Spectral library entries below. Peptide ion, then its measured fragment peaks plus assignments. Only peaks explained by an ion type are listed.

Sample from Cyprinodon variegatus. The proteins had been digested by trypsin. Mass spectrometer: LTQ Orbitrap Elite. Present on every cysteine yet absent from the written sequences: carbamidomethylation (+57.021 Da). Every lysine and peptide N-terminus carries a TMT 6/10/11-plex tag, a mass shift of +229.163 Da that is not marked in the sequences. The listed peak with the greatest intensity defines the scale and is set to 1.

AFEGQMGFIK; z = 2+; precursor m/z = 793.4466
[
230.170(1.00) tag ion
301.207(0.42) b1
376.276(0.29) y1
762.397(0.29) b5
273.212(0.27) a1
577.318(0.24) b3
950.457(0.23) b7
734.401(0.22) a5
693.451(0.18) y4
634.341(0.17) b4
448.275(0.16) b2
489.360(0.16) y2
120.081(0.12) F immonium
1069.537(0.11) a8
824.491(0.11) y5
1097.528(0.10) b8
549.323(0.10) a3
420.282(0.10) a2
893.440(0.09) b6
1009.565(0.06) y7
336.138(0.05) int. MGF
865.441(0.04) a6
636.426(0.04) y3
952.539(0.04) y6
1210.604(0.03) b9
1285.675(0.03) y9
1138.606(0.02) y8
334.141(0.02) int. FEG
]
Probability: 99%

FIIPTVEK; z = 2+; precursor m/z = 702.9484
[
377.239(1.00) b1
230.170(0.97) tag ion
490.322(0.83) b2
802.486(0.75) y5
349.244(0.36) a1
603.407(0.26) b3
462.328(0.25) a2
376.276(0.22) y1
505.319(0.20) y2
915.571(0.13) y6
604.380(0.12) y3
705.435(0.11) y4
575.412(0.08) a3
1404.885(0.08) p
199.108(0.06) int. PT
784.474(0.06) y5-18
181.098(0.04) int. PT-18
280.166(0.04) int. PTV-18
427.219(0.03) int. PTVE
171.113(0.03) int. PT-28
1028.649(0.03) y7
801.505(0.03) b5
120.081(0.02) F immonium
298.176(0.02) int. PTV
]
Probability: 99%

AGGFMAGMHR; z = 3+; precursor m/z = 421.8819
[
534.324(1.00) a4
415.250(0.85) b3
562.318(0.55) b4
120.081(0.46) F immonium
104.053(0.45) M immonium
110.071(0.42) H immonium
571.277(0.40) y5
230.170(0.40) tag ion
500.239(0.31) y4
175.119(0.30) y1
387.255(0.23) a3
295.151(0.19) y2-17
358.228(0.17) b2
312.179(0.15) y2
702.317(0.11) y6
326.128(0.07) int. GMH
]
Probability: 99%

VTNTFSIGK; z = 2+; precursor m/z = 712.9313
[
230.170(1.00) tag ion
329.239(0.27) b1
433.297(0.24) y2
301.244(0.24) a1
1424.852(0.18) p
879.477(0.14) b6
430.286(0.13) b2
544.329(0.12) b3
633.414(0.12) y4
376.275(0.11) y1
792.446(0.11) b5
881.526(0.08) y6
995.566(0.06) y7
645.378(0.06) b4
546.380(0.06) y3
617.378(0.05) a4
780.479(0.04) y5
120.081(0.03) F immonium
]
Probability: 99%